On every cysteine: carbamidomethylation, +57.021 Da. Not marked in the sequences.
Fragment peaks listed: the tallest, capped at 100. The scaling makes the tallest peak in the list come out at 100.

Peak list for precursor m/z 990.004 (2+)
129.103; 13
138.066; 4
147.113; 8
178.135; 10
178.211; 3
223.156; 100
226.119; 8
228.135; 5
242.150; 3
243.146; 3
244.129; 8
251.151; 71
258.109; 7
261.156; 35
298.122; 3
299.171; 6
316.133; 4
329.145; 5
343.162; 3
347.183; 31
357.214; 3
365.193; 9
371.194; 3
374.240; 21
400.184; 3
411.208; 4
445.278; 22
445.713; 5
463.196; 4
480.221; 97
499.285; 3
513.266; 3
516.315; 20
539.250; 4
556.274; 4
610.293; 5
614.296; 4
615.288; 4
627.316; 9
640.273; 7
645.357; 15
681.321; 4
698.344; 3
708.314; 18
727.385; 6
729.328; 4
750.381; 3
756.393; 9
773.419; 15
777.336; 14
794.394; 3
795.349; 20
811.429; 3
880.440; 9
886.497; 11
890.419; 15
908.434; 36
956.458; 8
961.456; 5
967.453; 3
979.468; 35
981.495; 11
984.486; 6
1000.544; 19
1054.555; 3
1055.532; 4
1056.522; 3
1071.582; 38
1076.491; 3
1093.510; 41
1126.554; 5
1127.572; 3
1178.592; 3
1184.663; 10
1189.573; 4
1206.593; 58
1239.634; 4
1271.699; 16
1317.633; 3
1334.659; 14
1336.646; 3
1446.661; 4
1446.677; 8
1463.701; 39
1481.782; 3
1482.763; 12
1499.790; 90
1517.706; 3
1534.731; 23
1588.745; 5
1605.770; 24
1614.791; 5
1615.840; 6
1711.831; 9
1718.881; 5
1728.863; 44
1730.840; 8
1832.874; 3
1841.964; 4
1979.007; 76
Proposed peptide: HINDPMSIANLQEAALNK, 0.99
Modifications: none
Formula: C84H139N25O28S
Intensity explained: 87%
Cleavages seen: 15 of 17
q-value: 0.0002
Neutral mass: 1977.993 Da
Residues whose order the peaks leave open: H1-I2, P5-M6
Peak labels:
147.113 y1
261.156 y2
374.240 y3
445.278 y4
516.315 y5
645.357 y6
773.419 y7
886.497 y8
1000.544 y9
1071.582 y10
1184.663 y11
1271.699 y12
1499.790 y14
1728.863 y16
251.151 b2
365.193 b3
480.221 b4
708.314 b6
795.349 b7
908.434 b8
979.468 b9
1093.510 b10
1206.593 b11
1334.659 b12
1463.701 b13
1534.731 b14
1605.770 b15
129.103 y1-H2O
243.146 y2-H2O
244.129 y2-NH3
357.214 y3-NH3
499.285 y5-NH3
756.393 y7-NH3
1054.555 y10-NH3
1481.782 y14-H2O
1482.763 y14-NH3
1711.831 y16-NH3
347.183 b3-H2O
463.196 b4-NH3
777.336 b7-H2O
890.419 b8-H2O
961.456 b9-H2O
1076.491 b10-NH3
1189.573 b11-NH3
1317.633 b12-NH3
1446.661 b13-NH3
1517.706 b14-NH3
1588.745 b15-NH3
223.156 a2
880.440 a8
981.495 parent-NH3++
1979.007 parent
228.135 int IN
242.150 int LQ
258.109 int QE
298.122 int PMS-H2O
299.171 int IAN
316.133 int PMS
329.145 int QEA
343.162 int IND
371.194 int LQE
400.184 int QEAA
614.296 int PMSIAN

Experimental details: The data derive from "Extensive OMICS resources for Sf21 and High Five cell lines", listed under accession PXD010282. Species in the dataset: Spodoptera frugiperda and Trichoplusia ni. The digesting enzyme was trypsin. Charge deconvolution was applied to those fragments whose charge was readable.